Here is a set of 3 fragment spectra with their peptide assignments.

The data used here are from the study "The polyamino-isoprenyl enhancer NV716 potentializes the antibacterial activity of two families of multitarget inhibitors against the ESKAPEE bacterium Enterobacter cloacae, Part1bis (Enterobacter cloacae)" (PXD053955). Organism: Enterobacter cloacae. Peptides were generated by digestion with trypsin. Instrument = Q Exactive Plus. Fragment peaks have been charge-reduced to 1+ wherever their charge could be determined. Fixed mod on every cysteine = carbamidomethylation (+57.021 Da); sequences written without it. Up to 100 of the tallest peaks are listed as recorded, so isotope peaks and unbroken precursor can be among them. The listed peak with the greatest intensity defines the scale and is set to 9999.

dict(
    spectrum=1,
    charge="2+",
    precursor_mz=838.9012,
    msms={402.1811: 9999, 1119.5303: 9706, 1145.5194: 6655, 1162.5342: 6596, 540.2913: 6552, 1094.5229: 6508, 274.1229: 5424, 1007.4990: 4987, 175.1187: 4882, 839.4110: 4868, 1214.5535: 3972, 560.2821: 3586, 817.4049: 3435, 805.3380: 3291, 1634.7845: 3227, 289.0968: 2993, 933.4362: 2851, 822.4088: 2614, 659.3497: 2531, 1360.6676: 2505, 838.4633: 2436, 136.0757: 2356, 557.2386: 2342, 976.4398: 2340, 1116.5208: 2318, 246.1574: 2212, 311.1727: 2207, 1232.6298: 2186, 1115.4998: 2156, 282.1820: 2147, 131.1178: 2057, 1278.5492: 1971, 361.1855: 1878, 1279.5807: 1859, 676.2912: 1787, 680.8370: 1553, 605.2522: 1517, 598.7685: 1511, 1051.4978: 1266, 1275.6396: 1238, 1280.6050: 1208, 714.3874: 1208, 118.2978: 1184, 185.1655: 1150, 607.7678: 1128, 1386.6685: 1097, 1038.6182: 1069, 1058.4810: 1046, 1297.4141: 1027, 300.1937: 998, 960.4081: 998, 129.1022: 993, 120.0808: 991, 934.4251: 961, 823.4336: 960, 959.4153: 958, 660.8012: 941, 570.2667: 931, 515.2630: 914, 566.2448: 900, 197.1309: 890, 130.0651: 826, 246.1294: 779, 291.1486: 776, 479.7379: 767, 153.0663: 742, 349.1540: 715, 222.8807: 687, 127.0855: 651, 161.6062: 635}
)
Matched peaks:
175.1187  y1
361.1855  y3
605.2522  y5
676.2912  y6
805.3380  y7
976.4398  y8
1162.5342  y10
1275.6396  y11
274.1229  b2
402.1811  b3
515.2630  b4
959.4153  y8-NH3
1058.4810  y9-NH3
1145.5194  y10-NH3
1386.6685  y12-NH3
246.1294  a2
282.1820  internal ISV-H2O
300.1937  internal ISV
What it could be:
#1 LCQISVK[Carbamyl]EAEDGER 0.90
Calculated mass: 1675.7835 Da | Intensity explained: 33%

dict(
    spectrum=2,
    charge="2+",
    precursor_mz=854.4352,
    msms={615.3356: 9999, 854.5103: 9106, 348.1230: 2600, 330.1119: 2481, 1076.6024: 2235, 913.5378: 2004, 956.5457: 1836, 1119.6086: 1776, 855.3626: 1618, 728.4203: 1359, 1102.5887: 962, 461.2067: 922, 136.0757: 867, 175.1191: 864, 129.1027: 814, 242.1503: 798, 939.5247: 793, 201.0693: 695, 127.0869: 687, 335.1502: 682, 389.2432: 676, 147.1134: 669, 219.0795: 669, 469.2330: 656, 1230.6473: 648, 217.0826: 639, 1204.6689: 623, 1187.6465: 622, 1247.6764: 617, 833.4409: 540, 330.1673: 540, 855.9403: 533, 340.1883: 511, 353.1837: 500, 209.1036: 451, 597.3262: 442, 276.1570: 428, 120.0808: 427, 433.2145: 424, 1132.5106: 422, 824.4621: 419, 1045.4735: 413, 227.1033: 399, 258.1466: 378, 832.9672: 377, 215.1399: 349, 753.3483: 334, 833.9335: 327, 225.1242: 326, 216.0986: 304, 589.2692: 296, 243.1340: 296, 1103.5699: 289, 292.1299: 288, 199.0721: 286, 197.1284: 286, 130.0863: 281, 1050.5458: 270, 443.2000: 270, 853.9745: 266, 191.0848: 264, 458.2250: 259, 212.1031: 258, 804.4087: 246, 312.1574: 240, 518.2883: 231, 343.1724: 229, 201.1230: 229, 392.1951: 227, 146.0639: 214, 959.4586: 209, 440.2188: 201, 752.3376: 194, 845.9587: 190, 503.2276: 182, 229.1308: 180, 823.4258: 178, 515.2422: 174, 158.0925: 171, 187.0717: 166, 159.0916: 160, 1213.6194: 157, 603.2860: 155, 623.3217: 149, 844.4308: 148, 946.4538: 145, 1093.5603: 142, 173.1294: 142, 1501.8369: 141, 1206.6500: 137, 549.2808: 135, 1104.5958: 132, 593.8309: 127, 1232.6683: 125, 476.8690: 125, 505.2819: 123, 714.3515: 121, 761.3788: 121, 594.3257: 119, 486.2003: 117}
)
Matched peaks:
147.1134  y1
276.1570  y2
389.2432  y3
518.2883  y4
615.3356  y5
728.4203  y6
956.5457  y8
1119.6086  y9
1247.6764  y10
219.0795  b2
348.1230  b3
461.2067  b4
589.2692  b5
752.3376  b6
129.1027  y1-H2O
130.0863  y1-NH3
258.1466  y2-H2O
597.3262  y5-H2O
939.5247  y8-NH3
1102.5887  y9-NH3
1230.6473  y10-NH3
201.0693  b2-H2O
330.1119  b3-H2O
443.2000  b4-H2O
191.0848  a2
433.2145  a4
199.0721  internal SE-H2O
215.1399  internal EL-CO
217.0826  internal SE
225.1242  internal EL-H2O
227.1033  internal PE
229.1308  internal GK[Carbamyl]
242.1503  internal LQ
243.1340  internal EL
292.1299  internal QY
312.1574  internal SEL-H2O
330.1673  internal SEL
340.1883  internal IPE
392.1951  internal YGK[Carbamyl]
458.2250  internal SELQ
469.2330  internal PELE
505.2819  internal YGK[Carbamyl]I
136.0757  Imm-Y
What it could be:
#1 MSELQYGK[Carbamyl]IPELEK 0.90
Calculated mass: 1706.8549 Da | Intensity explained: 56%

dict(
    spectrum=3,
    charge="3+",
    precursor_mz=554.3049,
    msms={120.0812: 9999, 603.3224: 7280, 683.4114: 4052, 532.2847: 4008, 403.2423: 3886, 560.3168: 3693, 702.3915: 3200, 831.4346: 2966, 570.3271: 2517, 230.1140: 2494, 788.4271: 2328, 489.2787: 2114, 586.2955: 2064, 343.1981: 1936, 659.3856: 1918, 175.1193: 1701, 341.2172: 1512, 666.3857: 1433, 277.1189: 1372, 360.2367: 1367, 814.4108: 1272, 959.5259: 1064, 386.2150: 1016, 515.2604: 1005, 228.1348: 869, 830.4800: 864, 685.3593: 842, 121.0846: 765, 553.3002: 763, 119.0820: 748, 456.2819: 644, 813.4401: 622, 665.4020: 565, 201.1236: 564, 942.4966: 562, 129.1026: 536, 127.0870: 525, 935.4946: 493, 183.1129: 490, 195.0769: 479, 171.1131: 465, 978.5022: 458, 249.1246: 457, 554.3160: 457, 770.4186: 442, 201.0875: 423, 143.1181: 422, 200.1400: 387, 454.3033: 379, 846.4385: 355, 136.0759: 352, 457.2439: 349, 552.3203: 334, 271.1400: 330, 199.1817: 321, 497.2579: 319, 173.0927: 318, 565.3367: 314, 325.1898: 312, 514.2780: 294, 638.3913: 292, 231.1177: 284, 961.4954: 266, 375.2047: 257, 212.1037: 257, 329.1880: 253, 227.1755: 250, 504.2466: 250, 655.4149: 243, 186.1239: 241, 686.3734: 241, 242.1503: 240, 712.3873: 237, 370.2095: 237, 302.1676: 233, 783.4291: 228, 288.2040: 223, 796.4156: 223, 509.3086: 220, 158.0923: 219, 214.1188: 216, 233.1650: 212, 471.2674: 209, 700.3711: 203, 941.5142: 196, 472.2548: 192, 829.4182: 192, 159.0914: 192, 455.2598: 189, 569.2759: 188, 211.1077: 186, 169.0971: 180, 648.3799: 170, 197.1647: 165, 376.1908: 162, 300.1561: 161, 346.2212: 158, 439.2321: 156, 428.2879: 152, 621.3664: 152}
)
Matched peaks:
175.1193  y1
346.2212  y2
403.2423  y3
532.2847  y4
603.3224  y5
302.1676  y5 2+
702.3915  y6
831.4346  y7
978.5022  y8
230.1140  b2
343.1981  b3
456.2819  b4
570.3271  b5
683.4114  b6
830.4800  b7
959.5259  b8
158.0923  y1-NH3
386.2150  y3-NH3
514.2780  y4-H2O
515.2604  y4-NH3
586.2955  y5-NH3
685.3593  y6-NH3
814.4108  y7-NH3
212.1037  b2-H2O
325.1898  b3-H2O
552.3203  b5-H2O
665.4020  b6-H2O
666.3857  b6-NH3
941.5142  b8-H2O
942.4966  b8-NH3
428.2879  a4
655.4149  a6
143.1181  internal VA-CO
171.1131  internal VA
173.0927  internal AE-CO
199.1817  internal LI-CO
200.1400  internal IN-CO
201.0875  internal AE
227.1755  internal LI
228.1348  internal IN
242.1503  internal QL
249.1246  internal FE-CO
277.1189  internal FE
300.1561  internal EVA
341.2172  internal LIN
375.2047  internal NLF
376.1908  internal FEV
454.3033  internal LINL
504.2466  internal NLFE
120.0812  Imm-F
121.0846  Imm-F isotope
231.1177  b2 isotope
What it could be:
#1 TQLINLFEVAEGK[Carbamyl]R 0.90
Calculated mass: 1659.8944 Da | Intensity explained: 73%